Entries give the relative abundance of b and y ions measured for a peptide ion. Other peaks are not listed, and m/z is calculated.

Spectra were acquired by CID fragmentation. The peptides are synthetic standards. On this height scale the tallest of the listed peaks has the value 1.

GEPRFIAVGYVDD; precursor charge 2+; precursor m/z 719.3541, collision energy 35
249.072|0.05 [y2]
348.140|0.12 [y3]
435.745|0.03 [b8²⁺]
440.225|0.03 [b4]
511.203|0.04 [y4]
545.788|0.23 [b10²⁺]
568.225|0.34 [y5]
577.796|0.01 [y10²⁺]
587.294|0.04 [b5]
595.322|0.61 [b11²⁺]
626.322|0.70 [y11²⁺]
652.835|0.26 [b12²⁺]
667.293|0.25 [y6]
690.843|0.21 [y12²⁺]
700.378|0.31 [b6]
738.330|0.16 [y7]
771.415|0.33 [b7]
851.415|0.02 [y8]
870.483|1.00 [b8]
927.505|0.11 [b9]
998.483|0.03 [y9]
1090.568|0.35 [b10]
1154.584|0.01 [y10]
1189.636|0.16 [b11]
1251.637|0.03 [y11]

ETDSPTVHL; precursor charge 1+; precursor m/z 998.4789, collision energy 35
368.229|0.06 [y3]
433.157|0.02 [b4]
469.277|0.05 [y4]
566.330|0.32 [y5]
631.257|0.03 [b6]
653.362|0.84 [y6]
730.325|0.35 [b7]
768.389|0.12 [y7]
867.384|1.00 [b8]
869.436|0.13 [y8]

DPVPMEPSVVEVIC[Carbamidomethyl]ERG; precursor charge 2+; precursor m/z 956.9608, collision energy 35
312.155|0.02 [b3]
521.214|0.05 [y4]
634.298|0.05 [y5]
669.291|0.06 [b6]
687.340|0.02 [y12²⁺]
733.366|0.03 [y6]
801.387|1.00 [y14²⁺]
850.921|0.15 [y15²⁺]
862.409|0.05 [y7]
899.447|0.02 [y16²⁺]
919.445|0.04 [b16²⁺]
961.477|0.04 [y8]
1244.630|0.30 [y11]
1279.624|0.01 [b12]
1373.673|0.04 [y12]
1392.708|0.01 [b13]
1601.766|0.13 [y14]

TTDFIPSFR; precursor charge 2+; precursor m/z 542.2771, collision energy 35
175.119|0.03 [y1]
203.103|0.08 [b2]
318.130|0.06 [b3]
409.219|0.02 [y3]
441.229|0.01 [y7²⁺]
465.198|0.12 [b4]
491.753|0.01 [y8²⁺]
506.272|1.00 [y4]
578.282|0.38 [b5]
619.356|0.20 [y5]
766.425|0.13 [y6]
881.452|0.36 [y7]

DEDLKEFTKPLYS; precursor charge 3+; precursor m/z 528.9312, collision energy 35
245.077|0.26 [b2]
269.113|0.07 [y2]
354.700|0.02 [y6²⁺]
360.104|0.16 [b3]
428.234|0.04 [y7²⁺]
439.201|0.07 [b7²⁺]
473.188|0.32 [b4]
479.250|0.16 [y4]
489.724|0.05 [b8²⁺]
492.755|0.11 [y8²⁺]
553.772|0.02 [b9²⁺]
556.803|0.04 [y9²⁺]
601.283|0.07 [b5]
602.298|0.03 [b10²⁺]
607.345|0.10 [y5]
613.345|0.08 [y10²⁺]
658.840|0.24 [b11²⁺]
670.858|0.89 [y11²⁺]
708.393|0.13 [y6]
730.325|0.11 [b6]
735.380|0.02 [y12²⁺]
740.372|1.00 [b12²⁺]
855.461|0.03 [y7]
877.394|0.13 [b7]
978.441|0.21 [b8]